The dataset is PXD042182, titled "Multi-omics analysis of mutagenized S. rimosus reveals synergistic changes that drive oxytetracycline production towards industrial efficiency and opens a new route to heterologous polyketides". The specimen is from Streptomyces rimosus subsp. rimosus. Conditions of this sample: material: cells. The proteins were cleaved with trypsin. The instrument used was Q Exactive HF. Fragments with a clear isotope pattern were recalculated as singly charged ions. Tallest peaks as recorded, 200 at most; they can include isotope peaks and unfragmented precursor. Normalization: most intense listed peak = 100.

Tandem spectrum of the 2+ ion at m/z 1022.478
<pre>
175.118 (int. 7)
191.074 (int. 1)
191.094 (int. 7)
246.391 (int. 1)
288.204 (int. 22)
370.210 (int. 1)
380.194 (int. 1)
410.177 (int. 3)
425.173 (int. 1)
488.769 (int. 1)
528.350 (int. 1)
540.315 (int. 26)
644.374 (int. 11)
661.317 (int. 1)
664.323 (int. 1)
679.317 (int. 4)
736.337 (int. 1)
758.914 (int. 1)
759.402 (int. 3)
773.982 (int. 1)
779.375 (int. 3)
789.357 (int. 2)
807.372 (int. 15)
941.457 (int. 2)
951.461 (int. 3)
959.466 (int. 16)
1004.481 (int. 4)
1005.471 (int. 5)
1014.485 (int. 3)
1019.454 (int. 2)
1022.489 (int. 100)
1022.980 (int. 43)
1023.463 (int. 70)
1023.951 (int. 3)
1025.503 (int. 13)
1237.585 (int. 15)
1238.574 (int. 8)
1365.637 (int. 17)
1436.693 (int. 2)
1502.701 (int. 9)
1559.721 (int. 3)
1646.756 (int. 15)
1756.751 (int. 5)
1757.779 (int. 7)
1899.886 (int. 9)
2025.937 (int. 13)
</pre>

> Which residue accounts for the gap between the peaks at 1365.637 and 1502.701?
Here the gap is 137.064, a match for histidine (H) with its residue mass of 137.059.

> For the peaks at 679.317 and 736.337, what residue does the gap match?
The residue matching the gap of 57.020 is glycine (G), residue mass 57.021.

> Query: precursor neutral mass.
2042.941 Da; that is (m/z − 1.00728) times 2.

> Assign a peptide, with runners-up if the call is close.
SGPGVSGHGAPDHEDIQDLR - secure, 99%

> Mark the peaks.
175.118 y1 | 288.204 y2 | 380.194 b5-H2O | 644.374 y5 | 679.317 b8 | 736.337 b9 | 759.402 y6 | 779.375 a10 | 789.357 b10-H2O | 807.372 b10 | 1019.454 b12 | 1025.503 y8 | 1237.585 y10 | 1365.637 y12 | 1502.701 y13 | 1559.721 y14 | 1646.756 y15 | 1756.751 b18 | 1899.886 y18

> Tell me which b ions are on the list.
b8, b9, b10, b12 and b18.